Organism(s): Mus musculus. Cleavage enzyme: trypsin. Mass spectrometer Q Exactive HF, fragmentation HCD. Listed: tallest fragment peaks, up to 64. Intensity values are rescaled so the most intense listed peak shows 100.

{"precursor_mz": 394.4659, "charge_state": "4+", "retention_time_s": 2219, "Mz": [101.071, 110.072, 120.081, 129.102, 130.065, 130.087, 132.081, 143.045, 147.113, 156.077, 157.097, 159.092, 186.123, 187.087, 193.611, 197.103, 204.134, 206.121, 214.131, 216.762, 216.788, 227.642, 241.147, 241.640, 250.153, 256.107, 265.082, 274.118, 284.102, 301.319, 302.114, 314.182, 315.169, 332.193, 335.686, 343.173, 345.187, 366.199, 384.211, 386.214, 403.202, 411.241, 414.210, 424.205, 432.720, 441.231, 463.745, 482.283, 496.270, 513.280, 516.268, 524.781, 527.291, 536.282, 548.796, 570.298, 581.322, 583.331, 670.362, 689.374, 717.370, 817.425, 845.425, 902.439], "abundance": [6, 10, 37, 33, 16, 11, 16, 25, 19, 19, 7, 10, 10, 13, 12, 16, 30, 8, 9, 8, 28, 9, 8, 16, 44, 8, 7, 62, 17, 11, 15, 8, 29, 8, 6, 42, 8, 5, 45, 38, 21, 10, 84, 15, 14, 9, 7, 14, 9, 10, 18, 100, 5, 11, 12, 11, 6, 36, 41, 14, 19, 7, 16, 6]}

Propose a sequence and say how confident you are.
GREALGGRELGFQGK
Certainty: 99%
Could also be: none found

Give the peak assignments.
[(101.07, "immonium Q"), (120.08, "immonium F"), (129.10, "y1-H2O"), (130.09, "y1-NH3"), (147.11, "y1"), (186.12, "y2-H2O"), (197.10, "b2-NH3"), (204.13, "y2"), (214.13, "b2"), (314.18, "y3-H2O"), (315.17, "y3-NH3"), (332.19, "y3"), (343.17, "b3"), (366.20, "b11(3+)"), (386.21, "a4"), (414.21, "b4"), (463.75, "b9(2+)"), (496.27, "y9(2+)"), (516.27, "y10-NH3(2+)"), (524.78, "y10(2+)"), (527.29, "b5"), (536.28, "y5"), (548.80, "b11(2+)"), (581.32, "y11(2+)")]

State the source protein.
Microtubule-associated protein 1A (Map1a, Q9QYR6), residues 694 to 708.

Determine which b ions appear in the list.
b2, b3, b4, b5, b9 and b11.

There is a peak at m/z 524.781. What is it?
The annotation at m/z 524.781 is y10(2+), which stands for the last 10 residues (GGRELGFQGK), charge 2+.

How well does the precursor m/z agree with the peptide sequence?
From the calculated m/z, 394.4654, an error of +1.3 ppm follows.